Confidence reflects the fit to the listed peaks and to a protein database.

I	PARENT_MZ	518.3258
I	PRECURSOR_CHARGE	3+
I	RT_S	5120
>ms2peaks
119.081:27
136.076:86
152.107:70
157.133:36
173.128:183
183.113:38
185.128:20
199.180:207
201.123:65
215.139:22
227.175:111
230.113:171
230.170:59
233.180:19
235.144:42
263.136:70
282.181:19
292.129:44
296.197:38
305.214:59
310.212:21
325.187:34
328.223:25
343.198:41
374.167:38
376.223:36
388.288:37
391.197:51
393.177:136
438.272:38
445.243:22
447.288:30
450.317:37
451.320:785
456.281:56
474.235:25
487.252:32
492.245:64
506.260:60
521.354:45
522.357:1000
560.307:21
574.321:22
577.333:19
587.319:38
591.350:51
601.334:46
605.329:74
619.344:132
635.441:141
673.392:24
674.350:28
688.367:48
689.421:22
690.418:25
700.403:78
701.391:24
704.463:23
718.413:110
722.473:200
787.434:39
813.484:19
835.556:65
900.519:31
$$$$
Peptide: LLTQYVLSLAK[+304.2071]
How sure: confident, 99%
Modifications: a TMTpro tag on K11
Monoisotopic mass: 1551.9561 Da
Precursor mass error: -0.3 ppm
Explained intensity: 84%
Organism: Rattus norvegicus
Measured neutral mass: 1551.956 Da
Assigned peaks: {"Y immonium": 136.076, "internal LA-CO": 157.133, "internal LS-CO": 173.128, "internal LS-H2O": 183.113, "internal LA": 185.128, "a2": 199.180, "internal LS": 201.123, "internal LT": 215.139, "b2": 227.175, "internal TQ": 230.113, "internal YV-CO": 235.144, "internal YV": 263.136, "internal QY": 292.129, "whole tag": 305.214, "b3-H2O": 310.212, "internal LTQ-H2O": 325.187, "b3": 328.223, "internal LTQ": 343.198, "internal YVL": 376.223, "internal QYV": 391.197, "internal TQY": 393.177, "b4-H2O": 438.272, "y1": 451.320, "b4": 456.281, "internal TQYV": 492.245, "internal LTQY": 506.260, "y2": 522.357, "a5": 591.350, "b5-H2O": 601.334, "b5": 619.344, "y3": 635.441, "a6": 690.418, "b6-H2O": 700.403, "b6-NH3": 701.391, "y4-H2O": 704.463, "b6": 718.413, "y4": 722.473, "b7-H2O": 813.484, "y5": 835.556, "b8-H2O": 900.519}

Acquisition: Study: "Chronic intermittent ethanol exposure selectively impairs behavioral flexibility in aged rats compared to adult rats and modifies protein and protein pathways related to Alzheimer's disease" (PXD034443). Sample species: Rattus norvegicus. Experimental condition: material: hippocampus; time: young adult (8 weeks old at start); tmt mix: ethanol gavage and water gavage rats; fraction: 21. Protein cleavage by trypsin. Acquired on Q Exactive HF.